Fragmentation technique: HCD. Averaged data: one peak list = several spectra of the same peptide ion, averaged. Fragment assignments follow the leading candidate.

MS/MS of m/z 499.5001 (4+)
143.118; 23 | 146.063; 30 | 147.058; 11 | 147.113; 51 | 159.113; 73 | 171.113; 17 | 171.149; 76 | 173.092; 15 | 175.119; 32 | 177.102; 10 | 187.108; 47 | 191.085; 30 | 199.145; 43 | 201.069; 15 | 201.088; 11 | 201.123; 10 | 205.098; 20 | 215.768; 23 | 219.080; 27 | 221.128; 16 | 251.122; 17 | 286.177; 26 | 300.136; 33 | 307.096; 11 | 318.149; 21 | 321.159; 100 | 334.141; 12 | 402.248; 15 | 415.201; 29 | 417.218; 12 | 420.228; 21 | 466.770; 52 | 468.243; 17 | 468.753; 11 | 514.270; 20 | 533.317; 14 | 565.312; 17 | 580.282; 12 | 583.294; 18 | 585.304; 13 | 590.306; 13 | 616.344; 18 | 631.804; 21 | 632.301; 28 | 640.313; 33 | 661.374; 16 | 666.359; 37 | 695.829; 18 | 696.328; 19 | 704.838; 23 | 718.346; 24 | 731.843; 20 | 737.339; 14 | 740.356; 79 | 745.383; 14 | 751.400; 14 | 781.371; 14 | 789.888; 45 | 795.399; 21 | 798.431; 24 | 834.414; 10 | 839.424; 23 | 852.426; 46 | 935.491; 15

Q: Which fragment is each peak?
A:
- 143.12: internal-VA-CO
- 147.11: y1
- 159.11: internal-SV-CO
- 171.11: internal-VA
- 171.15: internal-VV-CO
- 173.09: internal-AE-CO
- 187.11: internal-SV
- 191.09: a2
- 199.15: internal-VV
- 201.07: b2-H2O
- 201.09: internal-AE
- 219.08: b2
- 286.18: internal-SVV
- 300.14: b3-H2O
- 318.15: b3
- 321.16: y2
- 417.22: b4
- 420.23: y3
- 468.24: y7++
- 468.75: y7++ isotope
- 533.32: y4
- 583.29: y9++
- 631.80: y10-NH3++
- 632.30: y10-NH3++ isotope
- 640.31: y10++
- 661.37: y5
- 695.83: y11-H2O++
- 696.33: y11-NH3++
- 704.84: y11++
- 731.84: b13++
- 740.36: y12++
- 789.89: y13++
- 798.43: y6
- 839.42: y14++
- 935.49: y7

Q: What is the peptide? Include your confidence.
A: MSVVVAENTEHHQLVC(pam)K (firm, 99%)

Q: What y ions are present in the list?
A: y1, y2, y3, y4, y5, y6, y7, y9, y10, y11, y12, y13 and y14.

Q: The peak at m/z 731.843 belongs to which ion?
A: m/z 731.843 is identified as b13++, representing the first 13 residues (MSVVVAENTEHHQ), charge 2+.